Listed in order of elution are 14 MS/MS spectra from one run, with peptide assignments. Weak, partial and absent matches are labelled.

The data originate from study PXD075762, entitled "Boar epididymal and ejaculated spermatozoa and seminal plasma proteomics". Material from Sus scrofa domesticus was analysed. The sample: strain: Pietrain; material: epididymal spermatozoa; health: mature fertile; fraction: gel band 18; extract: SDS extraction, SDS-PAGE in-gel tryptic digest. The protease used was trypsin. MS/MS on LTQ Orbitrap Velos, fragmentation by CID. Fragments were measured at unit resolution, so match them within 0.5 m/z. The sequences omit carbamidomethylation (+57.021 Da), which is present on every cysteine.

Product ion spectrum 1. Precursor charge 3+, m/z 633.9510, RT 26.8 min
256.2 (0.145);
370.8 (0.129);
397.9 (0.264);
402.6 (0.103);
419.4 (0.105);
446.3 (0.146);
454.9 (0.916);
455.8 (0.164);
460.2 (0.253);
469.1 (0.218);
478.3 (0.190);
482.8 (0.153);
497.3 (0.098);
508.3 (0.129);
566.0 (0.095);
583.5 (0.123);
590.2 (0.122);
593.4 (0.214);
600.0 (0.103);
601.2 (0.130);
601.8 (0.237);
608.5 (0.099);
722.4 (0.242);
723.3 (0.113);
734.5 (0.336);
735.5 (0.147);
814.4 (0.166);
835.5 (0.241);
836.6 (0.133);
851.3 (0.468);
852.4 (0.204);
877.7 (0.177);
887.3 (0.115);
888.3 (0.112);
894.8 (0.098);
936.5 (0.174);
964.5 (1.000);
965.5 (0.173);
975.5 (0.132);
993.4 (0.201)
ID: LCNTHNPVIEEN(deam)SEDK
Confidence: long shot, 30%
Assigned peaks: {"b2-H2O+": 256.2, "b6++": 370.8, "b7++": 419.4, "b8++": 469.1, "y4+": 478.3, "y8++": 482.8, "b10++": 590.2, "y5+": 593.4, "y6+": 722.4, "y6+ 13C": 723.3, "y7+": 851.3, "y7+ 13C": 852.4, "b15++": 877.7, "b8+": 936.5, "y8+": 964.5, "y8+ 13C": 965.5}

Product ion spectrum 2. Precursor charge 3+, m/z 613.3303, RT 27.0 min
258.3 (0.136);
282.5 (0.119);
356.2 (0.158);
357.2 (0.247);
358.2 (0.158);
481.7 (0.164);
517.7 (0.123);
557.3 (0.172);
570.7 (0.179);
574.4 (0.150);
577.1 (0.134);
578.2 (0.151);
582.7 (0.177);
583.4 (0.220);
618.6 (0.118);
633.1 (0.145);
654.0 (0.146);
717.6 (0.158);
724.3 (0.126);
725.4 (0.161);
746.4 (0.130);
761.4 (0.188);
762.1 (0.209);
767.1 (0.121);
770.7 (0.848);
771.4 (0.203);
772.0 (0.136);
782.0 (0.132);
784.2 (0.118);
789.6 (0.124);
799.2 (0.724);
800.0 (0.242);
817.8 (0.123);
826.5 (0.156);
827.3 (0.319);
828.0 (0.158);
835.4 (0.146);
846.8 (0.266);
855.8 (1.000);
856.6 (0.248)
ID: no confident match

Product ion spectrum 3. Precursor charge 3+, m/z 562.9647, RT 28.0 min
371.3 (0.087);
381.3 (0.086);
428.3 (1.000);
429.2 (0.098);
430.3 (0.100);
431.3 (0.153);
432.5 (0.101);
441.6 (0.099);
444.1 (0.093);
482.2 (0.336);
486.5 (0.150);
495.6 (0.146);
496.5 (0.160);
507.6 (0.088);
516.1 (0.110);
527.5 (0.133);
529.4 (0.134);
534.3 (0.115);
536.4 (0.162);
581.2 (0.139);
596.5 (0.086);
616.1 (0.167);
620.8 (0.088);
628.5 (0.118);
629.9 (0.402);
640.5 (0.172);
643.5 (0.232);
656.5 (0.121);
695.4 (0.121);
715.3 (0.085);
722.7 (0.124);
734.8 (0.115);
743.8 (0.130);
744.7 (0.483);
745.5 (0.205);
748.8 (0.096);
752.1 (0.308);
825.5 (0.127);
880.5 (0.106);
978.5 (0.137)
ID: AEKGPIVEM(ox)SSIPPSK with an M+1 precursor
Confidence: very likely, 90%
PTMs: oxidation on M9 | Theoretical neutral mass: 1684.8706 Da | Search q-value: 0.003 | Source protein: Solute carrier family 2, facilitated glucose transporter member 3 (SLC2A3, O62787) | Residues: 475-490 | Order not shown by the fragments: A1-E2, K3-I6, E8-M9, S11-I12, P13-K16
Assigned peaks: {"y4+": 428.3, "y4+ 13C": 429.2, "b9++": 486.5, "y9++": 496.5, "b6+": 596.5, "y6+": 628.5, "b12++": 629.9, "b7+": 695.4, "y7+": 715.3, "y14++": 743.8}

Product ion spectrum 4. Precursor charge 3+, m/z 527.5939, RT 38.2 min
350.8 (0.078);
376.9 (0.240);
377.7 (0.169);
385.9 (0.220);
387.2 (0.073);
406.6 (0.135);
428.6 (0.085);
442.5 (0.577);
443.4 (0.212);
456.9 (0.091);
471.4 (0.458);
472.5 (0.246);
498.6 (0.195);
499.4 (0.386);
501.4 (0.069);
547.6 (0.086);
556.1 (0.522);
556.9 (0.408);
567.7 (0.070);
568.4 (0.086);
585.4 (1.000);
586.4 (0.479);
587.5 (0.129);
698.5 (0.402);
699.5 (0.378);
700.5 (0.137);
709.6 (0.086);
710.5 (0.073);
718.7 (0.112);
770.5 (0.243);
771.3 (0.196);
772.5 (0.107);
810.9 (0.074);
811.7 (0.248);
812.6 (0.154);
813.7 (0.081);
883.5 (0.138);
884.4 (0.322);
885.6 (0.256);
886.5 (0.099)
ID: no peptide assigned

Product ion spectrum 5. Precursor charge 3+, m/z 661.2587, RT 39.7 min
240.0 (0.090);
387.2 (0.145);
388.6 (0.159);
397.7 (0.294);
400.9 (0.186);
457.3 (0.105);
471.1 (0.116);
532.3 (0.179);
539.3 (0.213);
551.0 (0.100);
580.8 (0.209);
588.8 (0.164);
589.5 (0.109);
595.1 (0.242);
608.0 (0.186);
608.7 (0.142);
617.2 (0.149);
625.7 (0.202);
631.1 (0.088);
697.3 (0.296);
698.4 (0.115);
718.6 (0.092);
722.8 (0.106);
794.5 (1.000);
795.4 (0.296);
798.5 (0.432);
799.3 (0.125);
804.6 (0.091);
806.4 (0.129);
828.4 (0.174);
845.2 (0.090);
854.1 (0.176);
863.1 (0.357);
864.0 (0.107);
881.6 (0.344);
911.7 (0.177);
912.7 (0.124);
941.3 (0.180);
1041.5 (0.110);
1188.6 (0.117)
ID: none found

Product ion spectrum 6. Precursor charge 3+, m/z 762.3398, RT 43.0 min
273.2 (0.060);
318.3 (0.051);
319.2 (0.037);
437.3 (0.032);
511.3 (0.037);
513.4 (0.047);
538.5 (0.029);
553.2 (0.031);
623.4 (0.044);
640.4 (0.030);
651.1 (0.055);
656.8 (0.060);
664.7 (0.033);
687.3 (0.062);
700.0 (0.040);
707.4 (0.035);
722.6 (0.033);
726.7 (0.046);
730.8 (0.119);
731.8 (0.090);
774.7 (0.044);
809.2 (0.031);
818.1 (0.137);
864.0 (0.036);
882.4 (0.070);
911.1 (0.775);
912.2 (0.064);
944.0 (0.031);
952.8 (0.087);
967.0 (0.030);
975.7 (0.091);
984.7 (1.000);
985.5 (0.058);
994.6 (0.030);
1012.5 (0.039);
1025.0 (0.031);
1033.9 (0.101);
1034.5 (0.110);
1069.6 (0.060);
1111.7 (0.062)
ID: FAVFGESSSSGTEM(ox)NN(deam)KNFSK
Confidence: toss-up, 45%
Alternative assignments: FAVFGESSSSGTEM(ox)N(deam)NKNFSK (long shot, 30%); FAVFGESSSSGTEM(ox)NNKN(deam)FSK (long shot, 15%)
These differ only in where the modification sits.
Source protein: Tubulin polymerization promoting protein family member 2 (TPPP2, A0A8D0QLY7) | Residues: 12-32
Assigned peaks (first sequence): {"b3+": 318.3, "y5+": 623.4, "b6+": 651.1, "y12++": 687.3, "y13++": 730.8, "y15++": 818.1, "y16++": 882.4, "y17++": 911.1, "b18++": 952.8, "y18-H2O++ or y18-NH3++": 975.7, "y18++": 984.7, "y19++": 1033.9, "y20++": 1069.6}

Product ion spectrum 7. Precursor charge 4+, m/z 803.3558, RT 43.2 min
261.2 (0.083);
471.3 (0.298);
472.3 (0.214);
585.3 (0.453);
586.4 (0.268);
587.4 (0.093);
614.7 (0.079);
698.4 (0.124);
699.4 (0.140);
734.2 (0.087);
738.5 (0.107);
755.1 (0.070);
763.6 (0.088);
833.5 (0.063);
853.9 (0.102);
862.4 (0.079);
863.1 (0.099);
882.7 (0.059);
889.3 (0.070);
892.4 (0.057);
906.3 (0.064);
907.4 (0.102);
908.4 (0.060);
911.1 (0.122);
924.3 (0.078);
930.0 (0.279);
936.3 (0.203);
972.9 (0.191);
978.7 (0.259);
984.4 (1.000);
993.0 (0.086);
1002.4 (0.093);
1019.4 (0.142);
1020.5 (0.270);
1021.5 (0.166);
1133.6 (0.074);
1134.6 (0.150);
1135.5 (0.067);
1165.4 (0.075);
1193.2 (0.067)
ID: FIYGGCQGNNN(deam)NFQSENVCKDICSQKK
Confidence: long shot, 20%
Alternative assignments: FIYGGCQGNN(deam)NNFQSENVCKDICSQKK (long shot, 15%); FIYGGCQGN(deam)NNNFQSENVCKDICSQKK (long shot, 15%); FIYGGCQGNNNN(deam)FQSENVCKDICSQKK (long shot, 5%)
These differ only in where the modification sits.
Assigned peaks (first sequence): {"b2+": 261.2, "b6+": 698.4, "y12++": 755.1, "y6+": 763.6, "y14++": 862.4, "b16-H2O++": 907.4, "y23+++": 911.1, "y24+++": 930.0, "y15++": 936.3, "y25+++": 984.4, "y16++": 993.0, "y20++": 1193.2}

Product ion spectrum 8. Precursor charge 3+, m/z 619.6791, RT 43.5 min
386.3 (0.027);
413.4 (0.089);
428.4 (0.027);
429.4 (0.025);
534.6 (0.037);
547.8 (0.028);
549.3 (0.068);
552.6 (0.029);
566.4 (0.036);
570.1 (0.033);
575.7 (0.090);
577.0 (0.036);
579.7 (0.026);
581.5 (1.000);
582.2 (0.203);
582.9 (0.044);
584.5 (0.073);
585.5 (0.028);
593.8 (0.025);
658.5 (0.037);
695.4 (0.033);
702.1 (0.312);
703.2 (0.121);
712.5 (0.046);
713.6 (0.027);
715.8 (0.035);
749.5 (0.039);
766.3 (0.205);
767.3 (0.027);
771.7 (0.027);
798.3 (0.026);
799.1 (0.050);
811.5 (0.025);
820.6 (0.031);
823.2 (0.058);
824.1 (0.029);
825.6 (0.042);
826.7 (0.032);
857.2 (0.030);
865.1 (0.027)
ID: DPNKSTFLEIQRPLAK
Confidence: near certain, 99%
PTMs: none | Theoretical neutral mass: 1856.0156 Da | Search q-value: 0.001 | Order not shown by the fragments: T6-F7, L8-E9, P13-K16
Assigned peaks: {"y7++": 413.4, "y4+": 428.4, "y9++": 534.6, "y15+++": 581.5, "y5+": 584.5, "y5+ 13C": 585.5, "y11++": 658.5, "y12++": 702.1, "y6+": 712.5, "y6+ 13C": 713.6, "y13++": 766.3, "y14++": 823.2, "y7+": 825.6}

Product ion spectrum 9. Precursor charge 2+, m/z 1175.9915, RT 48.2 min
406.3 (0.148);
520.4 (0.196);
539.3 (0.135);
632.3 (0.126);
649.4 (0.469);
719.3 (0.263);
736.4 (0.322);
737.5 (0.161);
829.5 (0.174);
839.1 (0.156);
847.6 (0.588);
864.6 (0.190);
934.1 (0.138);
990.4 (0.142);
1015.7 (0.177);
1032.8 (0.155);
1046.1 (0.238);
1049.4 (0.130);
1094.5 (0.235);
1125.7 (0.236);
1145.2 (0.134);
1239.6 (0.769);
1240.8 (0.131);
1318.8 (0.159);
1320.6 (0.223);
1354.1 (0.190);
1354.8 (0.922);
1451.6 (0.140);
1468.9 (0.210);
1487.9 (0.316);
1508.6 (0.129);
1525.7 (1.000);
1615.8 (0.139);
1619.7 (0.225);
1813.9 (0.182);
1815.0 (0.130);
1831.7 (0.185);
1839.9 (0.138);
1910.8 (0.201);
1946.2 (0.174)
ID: FIYGGCQGNN(deam)NNFQSENVCK
Confidence: toss-up, 50%
Alternative assignments: FIYGGCQGNNN(deam)NFQSENVCK (toss-up, 40%); FIYGGCQGNNNN(deam)FQSENVCK (long shot, 5%)
These differ only in where the modification sits.
Assigned peaks (first sequence): {"y3+ or b3-H2O+": 406.3, "y4+ or b5-H2O+": 520.4, "y5-NH3+": 632.3, "y5+": 649.4, "y6-NH3+": 719.3, "y6+": 736.4, "y6+ 13C": 737.5, "y7-NH3+": 847.6, "y7+": 864.6, "y18++": 1046.1, "b10-H2O+": 1094.5, "y9+": 1125.7, "y10+": 1239.6, "y10+ 13C": 1240.8, "y11+": 1354.8, "y12-NH3+": 1451.6, "y12+": 1468.9, "b13+": 1487.9, "y13-NH3+": 1508.6, "y13+": 1525.7, "b14+": 1615.8, "y15+": 1813.9, "y15+ 13C": 1815.0, "b16+": 1831.7, "y17-NH3+": 1910.8}

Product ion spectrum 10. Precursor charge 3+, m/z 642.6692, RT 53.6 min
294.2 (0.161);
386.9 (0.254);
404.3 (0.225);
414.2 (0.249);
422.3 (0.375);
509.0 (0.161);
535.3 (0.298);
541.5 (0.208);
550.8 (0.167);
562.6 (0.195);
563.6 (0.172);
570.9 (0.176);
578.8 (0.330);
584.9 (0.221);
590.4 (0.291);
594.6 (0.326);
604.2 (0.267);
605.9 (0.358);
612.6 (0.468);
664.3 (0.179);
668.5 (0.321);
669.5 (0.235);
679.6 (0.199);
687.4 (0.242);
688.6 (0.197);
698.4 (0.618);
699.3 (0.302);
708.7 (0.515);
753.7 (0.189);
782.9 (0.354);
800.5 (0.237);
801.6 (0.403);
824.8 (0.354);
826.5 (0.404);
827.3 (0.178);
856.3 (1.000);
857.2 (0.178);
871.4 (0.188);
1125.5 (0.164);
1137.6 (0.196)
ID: KQFGEPLANNQYLQFK with an M+1 precursor
Confidence: near certain, 98%
PTMs: none | Theoretical neutral mass: 1923.9843 Da | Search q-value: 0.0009 | Source protein: Isobutyryl-CoA dehydrogenase, mitochondrial (ACAD8, A0A8D1AWR9) | Residues: 303-318 | Order not shown by the fragments: K1-F3, G4-E5, F15-K16
Assigned peaks: {"y2+": 294.2, "b3+": 404.3, "y3+": 422.3, "y4+": 535.3, "b10-H2O++": 541.5, "b5+": 590.4, "y11++": 668.5, "b6+": 687.4, "y5+": 698.4, "y5+ 13C": 699.3, "b7+": 800.5, "y6+": 826.5, "y6+ 13C": 827.3, "b8+": 871.4, "y9+": 1125.5}

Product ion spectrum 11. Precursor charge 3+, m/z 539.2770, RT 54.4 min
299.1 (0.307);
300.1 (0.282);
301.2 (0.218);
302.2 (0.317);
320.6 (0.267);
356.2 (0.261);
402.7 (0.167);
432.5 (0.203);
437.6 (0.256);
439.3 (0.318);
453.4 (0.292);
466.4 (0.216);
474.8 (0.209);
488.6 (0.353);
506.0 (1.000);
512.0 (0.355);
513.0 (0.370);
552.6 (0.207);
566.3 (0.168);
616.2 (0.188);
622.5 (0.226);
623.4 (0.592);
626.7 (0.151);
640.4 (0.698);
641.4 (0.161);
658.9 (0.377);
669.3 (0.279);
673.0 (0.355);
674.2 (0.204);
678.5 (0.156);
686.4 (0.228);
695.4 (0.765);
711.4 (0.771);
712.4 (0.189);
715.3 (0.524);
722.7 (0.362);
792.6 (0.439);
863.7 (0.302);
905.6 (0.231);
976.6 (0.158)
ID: LIIHADELAQM(ox)W(diox)K
Confidence: very likely, 85%
PTMs: oxidation on M11 and dioxidation on W12 | Theoretical neutral mass: 1614.8076 Da | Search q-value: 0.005 | Source protein: Rhophilin associated tail protein 1 (ROPN1, I3LT05) | Residues: 83-95 | Order not shown by the fragments: I3-E7, W12-K13
Assigned peaks: {"y4++": 320.6, "y5++": 356.2, "b8++": 453.4, "b9++": 488.6, "y3+": 512.0, "b11++": 626.7, "y4+": 640.4, "y4+ 13C": 641.4, "y11-H2O++": 686.4, "y11++": 695.4, "y5+": 711.4, "y5+ 13C": 712.4, "b7+": 792.6, "b8+": 905.6, "b9+": 976.6}

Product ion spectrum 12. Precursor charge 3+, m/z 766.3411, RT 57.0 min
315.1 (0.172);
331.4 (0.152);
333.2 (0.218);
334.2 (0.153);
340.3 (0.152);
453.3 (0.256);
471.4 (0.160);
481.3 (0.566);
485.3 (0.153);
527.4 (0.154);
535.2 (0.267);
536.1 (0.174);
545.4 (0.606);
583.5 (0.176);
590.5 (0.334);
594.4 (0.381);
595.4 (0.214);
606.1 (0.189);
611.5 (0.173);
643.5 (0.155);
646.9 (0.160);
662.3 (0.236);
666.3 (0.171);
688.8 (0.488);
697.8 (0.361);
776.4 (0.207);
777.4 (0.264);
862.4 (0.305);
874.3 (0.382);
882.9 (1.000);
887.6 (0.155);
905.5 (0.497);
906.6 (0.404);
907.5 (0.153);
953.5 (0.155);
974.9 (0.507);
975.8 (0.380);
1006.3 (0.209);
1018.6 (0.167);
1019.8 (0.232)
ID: no reliable match

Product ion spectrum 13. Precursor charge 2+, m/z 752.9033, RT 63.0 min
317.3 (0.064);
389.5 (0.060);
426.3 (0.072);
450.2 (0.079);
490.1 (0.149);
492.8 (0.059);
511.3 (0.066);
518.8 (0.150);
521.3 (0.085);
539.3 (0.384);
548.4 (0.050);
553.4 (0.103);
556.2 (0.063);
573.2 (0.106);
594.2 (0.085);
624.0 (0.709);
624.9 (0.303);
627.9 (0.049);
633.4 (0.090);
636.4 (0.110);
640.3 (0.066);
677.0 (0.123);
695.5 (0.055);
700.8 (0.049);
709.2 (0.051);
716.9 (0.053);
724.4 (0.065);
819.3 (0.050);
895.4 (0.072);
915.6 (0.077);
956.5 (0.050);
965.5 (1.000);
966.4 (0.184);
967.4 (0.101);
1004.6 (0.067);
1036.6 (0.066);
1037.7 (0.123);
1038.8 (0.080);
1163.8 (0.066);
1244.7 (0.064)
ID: SGIPIAPPAFYSQR with an M+1 precursor
Confidence: near certain, 99%
PTMs: none | Theoretical neutral mass: 1502.7882 Da | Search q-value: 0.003 | Source protein: ALMS1 centrosome and basal body associated protein (ALMS1, A0A4X1W1T2) | Residues: 1662-1675 | Order not shown by the fragments: G2-I3, P4-I5, P8-F10, Y11-R14
Assigned peaks: {"b5-H2O+": 450.2, "a6+": 511.3, "y9++": 518.8, "b6-H2O+": 521.3, "b6+": 539.3, "y4+": 553.4, "y11++": 624.0, "b7+": 636.4, "y13++": 709.2, "y8+": 965.5, "y8+ 13C": 966.4, "y9+": 1036.6}

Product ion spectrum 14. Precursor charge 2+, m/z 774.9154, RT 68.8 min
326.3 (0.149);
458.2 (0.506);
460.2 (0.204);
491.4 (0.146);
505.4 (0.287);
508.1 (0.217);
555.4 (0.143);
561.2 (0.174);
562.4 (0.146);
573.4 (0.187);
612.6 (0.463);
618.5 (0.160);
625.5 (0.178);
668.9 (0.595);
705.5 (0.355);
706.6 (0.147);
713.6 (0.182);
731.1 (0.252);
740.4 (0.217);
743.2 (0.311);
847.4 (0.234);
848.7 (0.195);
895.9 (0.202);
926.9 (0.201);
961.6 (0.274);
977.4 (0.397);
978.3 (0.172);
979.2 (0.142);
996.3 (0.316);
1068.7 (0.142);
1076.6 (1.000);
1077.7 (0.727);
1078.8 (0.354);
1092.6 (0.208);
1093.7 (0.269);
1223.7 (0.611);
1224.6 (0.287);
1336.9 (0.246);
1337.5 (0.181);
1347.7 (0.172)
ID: VLLFN(deam)NAASLGDVSK
Confidence: very likely, 90%
Alternative assignments: VLLFNN(deam)AASLGDVSK (long shot, 10%)
These differ only in where the modification sits.
PTMs: deamidation on N5 | Theoretical neutral mass: 1547.8195 Da | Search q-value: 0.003 | Order not shown by the fragments: V1-L2, G11-K15
Assigned peaks (first sequence): {"b3+": 326.3, "y5+": 505.4, "y12++": 612.6, "y6+": 618.5, "y13++": 668.9, "y7+": 705.5, "y7+ 13C": 706.6, "y9+": 847.4, "y10+": 961.6, "y11+": 1076.6, "y11+ 13C": 1077.7, "y12+": 1223.7, "y12+ 13C": 1224.6, "y13+": 1336.9}